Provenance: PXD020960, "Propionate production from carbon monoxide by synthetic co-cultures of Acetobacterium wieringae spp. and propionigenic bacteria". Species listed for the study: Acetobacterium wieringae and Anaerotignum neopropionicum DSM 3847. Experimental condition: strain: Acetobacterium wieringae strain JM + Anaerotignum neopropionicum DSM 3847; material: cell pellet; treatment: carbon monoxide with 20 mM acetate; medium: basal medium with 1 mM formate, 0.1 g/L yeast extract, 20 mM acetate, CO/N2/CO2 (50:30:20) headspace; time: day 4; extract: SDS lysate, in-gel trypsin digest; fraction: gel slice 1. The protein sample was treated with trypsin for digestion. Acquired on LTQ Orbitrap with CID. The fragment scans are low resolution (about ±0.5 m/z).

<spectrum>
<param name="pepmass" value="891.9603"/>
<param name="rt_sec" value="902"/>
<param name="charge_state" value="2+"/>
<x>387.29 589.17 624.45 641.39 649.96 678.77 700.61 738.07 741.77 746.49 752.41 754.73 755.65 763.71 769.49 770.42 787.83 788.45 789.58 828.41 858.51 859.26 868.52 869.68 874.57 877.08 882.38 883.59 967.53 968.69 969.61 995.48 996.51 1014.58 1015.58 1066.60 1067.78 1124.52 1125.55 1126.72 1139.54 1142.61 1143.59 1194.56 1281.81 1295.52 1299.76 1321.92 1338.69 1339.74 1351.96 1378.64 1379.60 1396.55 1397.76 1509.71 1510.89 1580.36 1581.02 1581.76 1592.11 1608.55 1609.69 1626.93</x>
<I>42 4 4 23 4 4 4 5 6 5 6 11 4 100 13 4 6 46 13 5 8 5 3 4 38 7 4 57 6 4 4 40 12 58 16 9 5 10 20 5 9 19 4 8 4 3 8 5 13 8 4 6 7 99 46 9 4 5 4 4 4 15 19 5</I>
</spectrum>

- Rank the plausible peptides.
  GAEAVGRQPEAQSDIVR, confident

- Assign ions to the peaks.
  387.29  y3
624.45  b7-NH3
641.39  b7
649.96  y11^2+
752.41  b8-NH3
763.71  y14^2+
769.49  b8
788.45  y7
789.58  y7 isotope
967.53  a10
995.48  b10
1014.58  y9
1015.58  y9 isotope
1066.60  b11
1067.78  b11 isotope
1124.52  y10-H2O
1125.55  y10-NH3
1126.72  y10-NH3 isotope
1142.61  y10
1143.59  y10 isotope
1194.56  b12
1338.69  y12-NH3
1339.74  y12-NH3 isotope
1378.64  b14-H2O
1379.60  b14-NH3
1396.55  b14
1509.71  b15
1510.89  b15 isotope

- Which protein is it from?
  ATP synthase subunit c (atpE_2, A0A1F2PFR6, Acetobacterium wieringae), residues 36 to 52.

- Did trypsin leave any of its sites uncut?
  Count: 1. Location: after R7.